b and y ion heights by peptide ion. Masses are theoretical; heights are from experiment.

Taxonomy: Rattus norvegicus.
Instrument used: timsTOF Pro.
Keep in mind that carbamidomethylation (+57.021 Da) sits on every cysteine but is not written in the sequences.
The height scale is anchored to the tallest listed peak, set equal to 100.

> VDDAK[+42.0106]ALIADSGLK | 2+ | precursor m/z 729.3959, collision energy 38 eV
317.218 33 y3
330.130 28 b3
401.167 28 b4
404.250 37 y4
519.277 24 y5
571.272 100 b5
590.314 71 y6
642.309 23 b6
703.398 78 y7
755.393 25 b7
816.483 40 y8
868.477 16 b8
887.520 89 y9
1057.625 43 y10
1128.662 17 y11
1243.689 20 y12
1358.716 11 y13

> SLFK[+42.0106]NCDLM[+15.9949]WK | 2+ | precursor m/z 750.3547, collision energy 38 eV
201.123 3 b2
333.192 31 y2
348.192 15 b3
480.228 49 y3
518.297 100 b4
593.312 37 y4
632.340 47 b5
708.339 16 y5
792.371 12 b6
868.369 51 y6
907.398 7 b7
982.412 80 y7
1020.482 7 b8
1152.518 61 y8
1167.517 6 b9
1299.586 17 y9

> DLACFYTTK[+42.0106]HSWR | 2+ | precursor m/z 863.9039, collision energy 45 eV
229.118 53 b2
300.155 35 b3
361.198 41 y2
448.230 50 y3
460.186 19 b4
585.289 100 y4
607.254 23 b5
755.395 57 y5
770.318 25 b6
856.442 43 y6
957.490 30 y7
1120.553 78 y8
1142.519 27 b9
1267.622 5 y9
1279.578 44 b10
1427.652 13 y10
1498.690 27 y11

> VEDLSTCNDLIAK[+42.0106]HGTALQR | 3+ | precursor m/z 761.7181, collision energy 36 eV
229.118 52 b2
344.145 72 b3
457.229 56 b4
476.770 73 y8^2
512.288 51 y9^2
544.261 27 b5
568.830 58 y10^2
625.372 56 y11^2
645.309 5 b6
645.368 46 y6
682.886 42 y12^2
739.907 34 y13^2
782.427 27 y7
819.923 39 y14^2
870.447 36 y15^2
913.963 87 y16^2
970.505 14 y17^2
1023.569 21 y9
1028.018 100 y18^2
1092.539 59 y19^2
1260.578 6 b11
1364.765 16 y12

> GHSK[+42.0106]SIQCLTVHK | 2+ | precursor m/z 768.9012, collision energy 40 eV
195.088 91 b2
284.172 100 y2
383.240 53 y3
452.225 65 b4
484.288 60 y4
539.257 38 b5
597.372 33 y5
652.341 62 b6
757.403 32 y6
780.400 33 b7
885.461 36 y7
940.431 37 b8
998.545 49 y8
1053.515 79 b9
1085.577 30 y9
1154.562 36 b10
1253.631 28 b11
1255.683 35 y10
1342.715 31 y11

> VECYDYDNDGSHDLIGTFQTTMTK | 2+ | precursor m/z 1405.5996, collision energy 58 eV
379.201 100 y3
480.249 29 y4
667.239 74 b5
945.329 81 b7
1014.492 62 y9
1174.399 83 b9

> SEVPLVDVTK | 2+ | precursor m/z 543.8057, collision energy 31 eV
217.082 73 b2
248.160 23 y2
347.229 31 y3
462.256 43 y4
561.324 40 y5
625.356 31 b6
674.408 14 y6
771.461 100 y7
839.451 18 b8
870.529 61 y8

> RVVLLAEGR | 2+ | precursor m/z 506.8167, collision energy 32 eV
232.140 58 y2
581.413 100 b5
652.450 89 b6
658.388 28 y6
757.457 51 y7
781.493 80 b7
838.515 93 b8
856.525 72 y8

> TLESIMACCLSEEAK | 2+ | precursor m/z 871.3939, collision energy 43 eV
215.139 90 b2
344.182 100 b3
347.193 48 y3
431.214 51 b4
476.235 71 y4
544.298 62 b5
563.267 57 y5
676.351 54 y6
836.382 91 y7
996.412 44 y8
1067.450 84 y9
1179.521 54 b10
1198.490 50 y10
1311.574 22 y11
1398.606 29 y12
1527.649 52 y13

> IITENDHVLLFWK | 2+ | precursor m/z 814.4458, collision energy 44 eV
480.261 100 y3
593.345 51 y4
706.429 79 y5
805.497 30 y6
823.394 95 b7
922.463 53 b8
1035.547 13 b9
1171.626 51 y9
1300.668 34 y10
1401.716 29 y11

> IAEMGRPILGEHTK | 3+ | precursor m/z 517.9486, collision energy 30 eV
385.219 34 y3
445.212 40 b4
554.317 25 y10^2
571.283 34 y5
619.837 42 y11^2
684.359 75 y12^2
684.367 26 y6
719.877 100 y13^2
868.471 30 b8
894.504 19 y8
1107.627 16 y10